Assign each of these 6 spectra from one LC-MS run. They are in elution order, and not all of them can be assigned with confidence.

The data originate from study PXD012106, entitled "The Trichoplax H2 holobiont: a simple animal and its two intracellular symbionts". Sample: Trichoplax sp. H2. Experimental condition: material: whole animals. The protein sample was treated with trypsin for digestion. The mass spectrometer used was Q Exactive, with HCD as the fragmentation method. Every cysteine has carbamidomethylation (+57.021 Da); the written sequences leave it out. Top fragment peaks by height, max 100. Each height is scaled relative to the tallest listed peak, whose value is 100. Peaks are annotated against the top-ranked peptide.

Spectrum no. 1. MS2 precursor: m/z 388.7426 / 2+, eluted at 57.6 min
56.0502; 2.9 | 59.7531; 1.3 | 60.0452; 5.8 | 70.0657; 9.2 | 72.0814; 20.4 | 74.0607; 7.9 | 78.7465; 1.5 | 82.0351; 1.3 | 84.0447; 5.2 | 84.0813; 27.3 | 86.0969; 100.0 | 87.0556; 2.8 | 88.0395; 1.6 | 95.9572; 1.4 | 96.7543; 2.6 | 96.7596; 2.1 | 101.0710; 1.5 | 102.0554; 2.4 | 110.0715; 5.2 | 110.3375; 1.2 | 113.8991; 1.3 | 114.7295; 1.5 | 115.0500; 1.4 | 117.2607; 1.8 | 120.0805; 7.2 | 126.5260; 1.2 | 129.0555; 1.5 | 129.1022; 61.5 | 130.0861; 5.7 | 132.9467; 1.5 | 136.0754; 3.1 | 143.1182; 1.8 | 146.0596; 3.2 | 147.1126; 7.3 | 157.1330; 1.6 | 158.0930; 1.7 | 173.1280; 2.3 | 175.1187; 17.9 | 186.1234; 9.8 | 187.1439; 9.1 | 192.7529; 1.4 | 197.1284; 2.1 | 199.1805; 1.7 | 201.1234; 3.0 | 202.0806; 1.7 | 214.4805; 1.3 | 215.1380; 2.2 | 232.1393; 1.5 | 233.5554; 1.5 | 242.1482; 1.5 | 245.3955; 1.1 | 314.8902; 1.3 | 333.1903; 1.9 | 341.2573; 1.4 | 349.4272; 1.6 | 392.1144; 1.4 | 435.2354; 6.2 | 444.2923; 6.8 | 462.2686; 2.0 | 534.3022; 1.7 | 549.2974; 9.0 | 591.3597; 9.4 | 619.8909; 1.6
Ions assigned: no assignments
Top candidate: no peptide assigned

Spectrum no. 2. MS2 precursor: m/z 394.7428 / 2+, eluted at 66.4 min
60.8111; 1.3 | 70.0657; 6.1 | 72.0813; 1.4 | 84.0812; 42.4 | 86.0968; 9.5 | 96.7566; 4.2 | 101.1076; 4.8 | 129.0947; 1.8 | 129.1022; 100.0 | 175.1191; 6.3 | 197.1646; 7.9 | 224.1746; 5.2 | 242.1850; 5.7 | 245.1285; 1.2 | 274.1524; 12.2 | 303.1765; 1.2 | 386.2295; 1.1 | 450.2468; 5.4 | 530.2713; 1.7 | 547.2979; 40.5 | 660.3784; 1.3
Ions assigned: no assignments
Top candidate: no peptide assigned

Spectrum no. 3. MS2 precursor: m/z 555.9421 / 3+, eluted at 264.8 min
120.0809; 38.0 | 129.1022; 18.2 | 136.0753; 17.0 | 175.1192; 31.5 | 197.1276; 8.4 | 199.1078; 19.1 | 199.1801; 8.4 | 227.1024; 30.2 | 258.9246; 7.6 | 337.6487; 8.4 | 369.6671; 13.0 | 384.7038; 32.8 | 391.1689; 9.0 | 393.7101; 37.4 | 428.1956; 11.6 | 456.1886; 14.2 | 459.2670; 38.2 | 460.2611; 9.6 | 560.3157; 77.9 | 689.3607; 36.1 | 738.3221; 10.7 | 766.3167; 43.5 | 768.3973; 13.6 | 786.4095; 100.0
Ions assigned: no assignments
Top candidate: none found

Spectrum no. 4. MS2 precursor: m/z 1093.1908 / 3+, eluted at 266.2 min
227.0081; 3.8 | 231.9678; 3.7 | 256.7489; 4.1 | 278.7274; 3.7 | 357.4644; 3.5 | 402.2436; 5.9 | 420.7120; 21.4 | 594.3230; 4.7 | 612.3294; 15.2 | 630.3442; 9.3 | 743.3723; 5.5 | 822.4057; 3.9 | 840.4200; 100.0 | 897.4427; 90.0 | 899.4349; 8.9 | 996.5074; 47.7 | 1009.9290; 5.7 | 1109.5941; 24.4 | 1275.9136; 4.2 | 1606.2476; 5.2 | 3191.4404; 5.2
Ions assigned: no assignments
Top candidate: none found

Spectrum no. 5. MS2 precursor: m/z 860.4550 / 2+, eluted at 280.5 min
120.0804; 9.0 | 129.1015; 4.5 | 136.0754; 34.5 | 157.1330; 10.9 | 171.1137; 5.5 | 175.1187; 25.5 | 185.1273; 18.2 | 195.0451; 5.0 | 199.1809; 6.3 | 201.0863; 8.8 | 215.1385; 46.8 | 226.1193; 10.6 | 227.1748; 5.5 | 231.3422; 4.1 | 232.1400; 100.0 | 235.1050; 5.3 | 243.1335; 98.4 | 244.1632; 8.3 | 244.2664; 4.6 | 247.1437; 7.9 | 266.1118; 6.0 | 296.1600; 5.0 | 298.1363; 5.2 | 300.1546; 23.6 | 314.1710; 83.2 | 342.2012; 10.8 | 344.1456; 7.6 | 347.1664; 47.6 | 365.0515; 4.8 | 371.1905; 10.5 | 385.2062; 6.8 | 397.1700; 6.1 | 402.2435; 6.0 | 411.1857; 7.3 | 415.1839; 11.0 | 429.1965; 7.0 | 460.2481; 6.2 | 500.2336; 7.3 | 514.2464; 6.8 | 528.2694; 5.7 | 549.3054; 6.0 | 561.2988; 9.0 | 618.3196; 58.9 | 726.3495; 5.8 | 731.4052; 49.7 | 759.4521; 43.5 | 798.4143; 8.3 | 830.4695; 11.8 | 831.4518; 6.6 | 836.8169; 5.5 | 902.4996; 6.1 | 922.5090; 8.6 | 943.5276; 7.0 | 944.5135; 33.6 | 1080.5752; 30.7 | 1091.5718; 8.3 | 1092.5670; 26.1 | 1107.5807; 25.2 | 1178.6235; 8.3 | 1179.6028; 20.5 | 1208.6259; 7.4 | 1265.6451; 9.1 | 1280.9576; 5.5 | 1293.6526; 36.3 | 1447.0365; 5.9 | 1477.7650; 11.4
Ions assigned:
| m/z | ion |
|---|---|
| 175.1187 | y(1) +R |
| 1107.5807 | y(8) |
| 1477.7650 | y(11) +QEL |
| 243.1335 | b(2) +EL |
| 371.1905 | b(3) +Q |
| 500.2336 | b(4) +E |
| 798.4143 | y(6)-H2O |
| 215.1385 | a(2) |
| 136.0754 | imm Y |
Top candidate: ELQELKYENRELR
Match probability: 35%

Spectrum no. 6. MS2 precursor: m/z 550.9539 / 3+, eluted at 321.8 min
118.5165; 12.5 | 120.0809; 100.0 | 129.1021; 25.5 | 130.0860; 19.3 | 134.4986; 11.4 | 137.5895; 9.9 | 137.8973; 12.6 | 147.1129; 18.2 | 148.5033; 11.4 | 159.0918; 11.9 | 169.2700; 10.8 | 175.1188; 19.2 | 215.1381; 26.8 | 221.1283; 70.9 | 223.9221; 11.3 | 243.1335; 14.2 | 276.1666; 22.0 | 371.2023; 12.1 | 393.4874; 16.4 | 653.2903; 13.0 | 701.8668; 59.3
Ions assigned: no assignments
Top candidate: unidentified